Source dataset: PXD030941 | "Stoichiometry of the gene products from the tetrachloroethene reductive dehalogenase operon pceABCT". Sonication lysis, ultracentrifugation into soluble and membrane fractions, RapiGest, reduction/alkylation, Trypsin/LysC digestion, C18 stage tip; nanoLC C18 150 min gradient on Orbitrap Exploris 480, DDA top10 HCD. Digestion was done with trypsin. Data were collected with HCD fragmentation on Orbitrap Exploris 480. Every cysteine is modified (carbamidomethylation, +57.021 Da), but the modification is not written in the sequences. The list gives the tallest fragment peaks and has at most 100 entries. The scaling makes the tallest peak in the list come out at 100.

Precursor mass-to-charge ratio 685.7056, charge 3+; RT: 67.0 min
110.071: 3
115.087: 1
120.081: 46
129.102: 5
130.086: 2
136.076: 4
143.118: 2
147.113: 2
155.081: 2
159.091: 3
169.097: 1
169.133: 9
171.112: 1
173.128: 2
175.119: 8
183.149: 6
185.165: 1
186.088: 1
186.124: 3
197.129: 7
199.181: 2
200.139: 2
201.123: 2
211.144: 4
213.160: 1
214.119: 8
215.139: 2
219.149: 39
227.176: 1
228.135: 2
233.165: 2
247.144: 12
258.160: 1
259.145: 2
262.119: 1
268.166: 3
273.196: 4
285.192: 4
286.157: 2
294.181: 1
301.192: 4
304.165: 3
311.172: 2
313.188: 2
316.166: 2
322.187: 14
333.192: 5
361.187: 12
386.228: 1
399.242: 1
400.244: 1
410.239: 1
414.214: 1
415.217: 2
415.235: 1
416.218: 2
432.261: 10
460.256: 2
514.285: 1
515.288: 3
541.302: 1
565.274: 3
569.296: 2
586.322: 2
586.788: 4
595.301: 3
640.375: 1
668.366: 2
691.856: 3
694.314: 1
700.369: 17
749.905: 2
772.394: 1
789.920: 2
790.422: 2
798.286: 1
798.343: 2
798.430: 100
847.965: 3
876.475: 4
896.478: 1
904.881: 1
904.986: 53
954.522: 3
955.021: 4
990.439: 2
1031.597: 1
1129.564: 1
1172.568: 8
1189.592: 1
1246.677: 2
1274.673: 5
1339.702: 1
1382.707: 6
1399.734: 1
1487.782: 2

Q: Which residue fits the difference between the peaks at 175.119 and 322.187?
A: The residue mass of phenylalanine (F) is 147.068, which matches the gap of 147.068.

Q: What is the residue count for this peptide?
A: The peptide is 18 residues long.

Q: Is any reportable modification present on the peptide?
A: No, there is none to report.

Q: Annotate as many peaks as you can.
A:
m/z 175.119: y1 +R
m/z 322.187: y2 +F
m/z 565.274: y4 +NE
m/z 694.314: y5 +E
m/z 1189.592: y9
m/z 595.301: y9²⁺
m/z 1399.734: y11 +PI
m/z 700.369: y11²⁺
m/z 749.905: y12²⁺ +V
m/z 798.430: y13²⁺ +P
m/z 847.965: y14²⁺ +V
m/z 876.475: y15²⁺ +G
m/z 904.986: y16²⁺ +G
m/z 954.522: y17²⁺ +V
m/z 247.144: b2 +FV
m/z 304.165: b3 +G
m/z 361.187: b4 +G
m/z 460.256: b5 +V
m/z 1172.568: y9-NH3
m/z 586.788: y9-NH3²⁺
m/z 1382.707: y11-NH3
m/z 691.856: y11-NH3²⁺
m/z 789.920: y13-NH3²⁺
m/z 896.478: y16-NH3²⁺
m/z 286.157: b3-H2O
m/z 219.149: a2
m/z 333.192: a4
m/z 432.261: a5
m/z 169.133: int VP-CO
m/z 183.149: int PI-CO
m/z 197.129: int VP
m/z 211.144: int PI
m/z 214.119: int VGG
m/z 294.181: int PVP
m/z 311.172: int GGVP
m/z 313.188: int VGGV
m/z 120.081: immonium F
m/z 790.422: y13-NH3²⁺ isotope
m/z 955.021: y17²⁺ isotope

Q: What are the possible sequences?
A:
1. FVGGVPVPIPLREENEFR (0.99)

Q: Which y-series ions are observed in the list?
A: y1, y2, y4, y5, y9, y11, y12, y13, y14, y15, y16 and y17.

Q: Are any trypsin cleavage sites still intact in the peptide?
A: Yes, 1: after R12.